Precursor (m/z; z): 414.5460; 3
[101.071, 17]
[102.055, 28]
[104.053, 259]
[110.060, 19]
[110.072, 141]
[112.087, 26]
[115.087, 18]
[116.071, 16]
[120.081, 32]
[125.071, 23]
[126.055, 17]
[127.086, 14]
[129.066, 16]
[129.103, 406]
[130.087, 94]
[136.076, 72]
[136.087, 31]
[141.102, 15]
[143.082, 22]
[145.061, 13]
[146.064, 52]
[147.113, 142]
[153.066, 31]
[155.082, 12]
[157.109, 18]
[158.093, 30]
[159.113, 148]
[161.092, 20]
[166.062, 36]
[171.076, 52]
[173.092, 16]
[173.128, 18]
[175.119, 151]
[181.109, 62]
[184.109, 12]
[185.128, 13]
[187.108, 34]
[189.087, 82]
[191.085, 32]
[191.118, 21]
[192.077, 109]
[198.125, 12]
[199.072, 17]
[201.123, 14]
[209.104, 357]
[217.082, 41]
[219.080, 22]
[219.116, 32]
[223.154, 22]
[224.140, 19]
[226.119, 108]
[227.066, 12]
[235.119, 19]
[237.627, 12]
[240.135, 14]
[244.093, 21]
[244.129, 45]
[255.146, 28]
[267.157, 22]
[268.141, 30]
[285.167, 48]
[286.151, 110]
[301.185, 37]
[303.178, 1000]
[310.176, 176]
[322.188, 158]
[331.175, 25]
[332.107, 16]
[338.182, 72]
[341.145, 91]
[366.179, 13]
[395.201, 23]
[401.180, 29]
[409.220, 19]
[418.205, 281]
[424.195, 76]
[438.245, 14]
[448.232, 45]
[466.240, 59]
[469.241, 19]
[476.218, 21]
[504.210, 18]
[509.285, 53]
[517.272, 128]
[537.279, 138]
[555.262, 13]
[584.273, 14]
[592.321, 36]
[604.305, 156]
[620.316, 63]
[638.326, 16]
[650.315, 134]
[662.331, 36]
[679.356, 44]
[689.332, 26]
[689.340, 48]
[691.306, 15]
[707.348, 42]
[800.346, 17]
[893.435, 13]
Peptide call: AHISGATSVDQR (0.99)
Modified residues: none | Chemical formula: C50H84N18O19 | Calculated mass: 1240.6160 Da | Error: +0.1 ppm | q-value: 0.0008 | Source protein: Nucleolar RNA helicase 2 (DDX21, Q9NR30) | Location: 616-627 | Peptide ends: one end was not made by the enzyme | Residues the ladder does not order: A1-H2
Fragment ions: 175.119 y1, 303.178 y2, 418.205 y3, 517.272 y4, 604.305 y5, 209.104 b2, 322.188 b3, 409.220 b4, 466.240 b5, 537.279 b6, 638.326 b7, 157.109 y1-H2O, 158.093 y1-NH3, 285.167 y2-H2O, 286.151 y2-NH3, 401.180 y3-NH3, 448.232 b5-H2O, 620.316 b7-H2O, 707.348 b8-H2O, 181.109 a2, 438.245 a5, 509.285 a6, 129.066 internal-GA, 145.061 internal-SG, 155.082 internal-AT-H2O, 159.113 internal-SV-CO, 161.092 internal-TS-CO, 171.076 internal-TS-H2O, 173.092 internal-AT, 173.128 internal-IS-CO, 187.108 internal-SV, 189.087 internal-TS, 201.123 internal-IS, 244.093 internal-DQ, 338.182 internal-HIS, 101.071 imm. Q, 110.072 imm. H, 112.087 imm. R-NH3

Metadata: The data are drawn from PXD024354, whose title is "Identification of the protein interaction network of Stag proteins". The sample was prepared from Homo sapiens. The sample: strain: HCT116 RAD21-mAID-mClover OsTIR1; material: chromatin-bound protein immunoprecipitate. Peptides were produced with trypsin as the protease. MS instrument: Q Exactive. Fragment m/z values are singly charged equivalents where a charge could be assigned, and as recorded otherwise.